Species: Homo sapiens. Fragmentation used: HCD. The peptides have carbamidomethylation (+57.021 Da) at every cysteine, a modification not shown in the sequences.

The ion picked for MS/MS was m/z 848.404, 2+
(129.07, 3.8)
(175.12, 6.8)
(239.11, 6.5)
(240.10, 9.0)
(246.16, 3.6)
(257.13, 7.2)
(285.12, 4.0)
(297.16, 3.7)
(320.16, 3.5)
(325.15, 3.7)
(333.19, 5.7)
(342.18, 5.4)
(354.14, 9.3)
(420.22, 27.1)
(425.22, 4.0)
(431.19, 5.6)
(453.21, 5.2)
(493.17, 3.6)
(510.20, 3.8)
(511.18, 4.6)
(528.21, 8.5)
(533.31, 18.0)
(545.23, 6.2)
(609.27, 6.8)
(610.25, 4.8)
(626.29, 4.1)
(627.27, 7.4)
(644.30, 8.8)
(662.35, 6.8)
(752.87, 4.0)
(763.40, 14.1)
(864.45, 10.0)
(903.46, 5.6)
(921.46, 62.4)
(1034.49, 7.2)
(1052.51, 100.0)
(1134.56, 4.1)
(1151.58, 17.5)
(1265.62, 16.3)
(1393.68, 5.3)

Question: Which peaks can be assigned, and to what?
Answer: y1 175.12, y2 246.16, y3 333.19, y4 420.22, y5 533.31, y6 662.35, y7 763.40, y8 864.45, y9 921.46, y10 1052.51, y11 1151.58, y12 1265.62, y13 1393.68, b4 431.19, b5 545.23, b6 644.30, y9-H2O 903.46, y10-H2O 1034.49, b3-H2O 285.12, b5-NH3 528.21, b6-H2O 626.29, b6-NH3 627.27, int QQ 257.13, int QNV 342.18

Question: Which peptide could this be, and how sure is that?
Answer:
- SSQQNVMGTTEISSAR: confident, 99%

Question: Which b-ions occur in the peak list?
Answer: b4, b5 and b6.

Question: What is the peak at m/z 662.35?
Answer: Ion y6 is the peak at m/z 662.35: the last 6 residues (EISSAR), charge 1+.